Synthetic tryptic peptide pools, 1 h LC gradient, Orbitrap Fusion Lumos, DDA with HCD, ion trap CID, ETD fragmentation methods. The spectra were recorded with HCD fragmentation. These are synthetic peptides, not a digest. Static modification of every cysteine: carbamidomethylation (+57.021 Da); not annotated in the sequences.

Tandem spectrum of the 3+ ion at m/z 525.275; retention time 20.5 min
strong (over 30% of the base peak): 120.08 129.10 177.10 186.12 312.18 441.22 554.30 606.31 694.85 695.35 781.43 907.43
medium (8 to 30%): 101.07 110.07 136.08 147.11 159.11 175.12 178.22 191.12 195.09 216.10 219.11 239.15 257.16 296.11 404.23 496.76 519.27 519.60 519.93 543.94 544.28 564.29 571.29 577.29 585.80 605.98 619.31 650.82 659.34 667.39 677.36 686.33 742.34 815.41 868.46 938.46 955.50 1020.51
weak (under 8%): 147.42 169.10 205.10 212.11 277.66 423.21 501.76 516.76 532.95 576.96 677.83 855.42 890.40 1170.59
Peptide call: GKAFSQSSNLIEHR [99%]
Chemical formula: C67H108N22O22 | Calculated monoisotopic mass: 1572.8009 Da | Intensity explained: 68% | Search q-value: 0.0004 | Neutral mass: 1572.803 Da | Residues the ladder does not order: G1-K2, S5-Q6
Marked peaks:
101.07  immonium Q
110.07  immonium H
120.08  b3-H2O++
169.10  b2-NH3
175.12  y1
186.12  b2
191.12  internal-AF-CO
212.11  y3-H2O++
216.10  internal-SQ
219.11  internal-AF
239.15  b3-H2O
257.16  b3
277.66  y4++
312.18  y2
404.23  b4
423.21  y3-H2O
441.22  y3
501.76  b10-H2O++
519.27  precursor-H2O+++
519.60  precursor-NH3+++
519.93  precursor-NH3+++ iso1
554.30  y4
585.80  y10++
619.31  b6
650.82  y11-NH3++
659.34  y11++
667.39  y5
686.33  y12-NH3++
694.85  y12++
695.35  y12++ iso1
781.43  y6
868.46  y7
890.40  b9-NH3
907.43  b9
938.46  y8-NH3
955.50  y8
1020.51  b10
1170.59  y10